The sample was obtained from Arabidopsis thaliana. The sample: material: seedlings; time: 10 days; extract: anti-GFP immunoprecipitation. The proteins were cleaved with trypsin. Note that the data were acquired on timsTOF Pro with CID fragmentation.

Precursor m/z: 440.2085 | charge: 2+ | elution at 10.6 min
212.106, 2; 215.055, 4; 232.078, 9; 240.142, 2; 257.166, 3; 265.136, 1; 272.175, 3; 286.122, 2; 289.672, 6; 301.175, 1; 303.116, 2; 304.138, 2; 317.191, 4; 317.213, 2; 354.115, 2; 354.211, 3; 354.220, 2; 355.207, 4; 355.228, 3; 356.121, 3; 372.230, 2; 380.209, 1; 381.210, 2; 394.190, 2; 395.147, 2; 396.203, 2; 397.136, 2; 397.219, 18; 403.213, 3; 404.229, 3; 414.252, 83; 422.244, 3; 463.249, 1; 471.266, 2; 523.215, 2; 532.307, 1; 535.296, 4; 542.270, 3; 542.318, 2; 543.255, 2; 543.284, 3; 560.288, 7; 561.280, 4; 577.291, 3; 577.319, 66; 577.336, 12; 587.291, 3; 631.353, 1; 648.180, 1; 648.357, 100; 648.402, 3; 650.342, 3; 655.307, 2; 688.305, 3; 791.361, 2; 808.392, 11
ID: AC(cam)AYPAAR
Certainty: confident
Molecular formula: C37H58N12O11S; Monoisotopic mass: 878.4069 Da; Precursor error: -5.0 ppm; Explained intensity: 70%; Bond coverage: 4 of 7; Cleavage: one end was not made by the enzyme; Residues whose order the peaks leave open: P5-R8
Peak annotations:
mz,ion
232.08,b2
303.12,b3
395.15,int. C(cam)AY
397.22,y4-17
414.25,y4
560.29,y5-17
577.32,y5
648.36,y6
791.36,y7-17
808.39,y7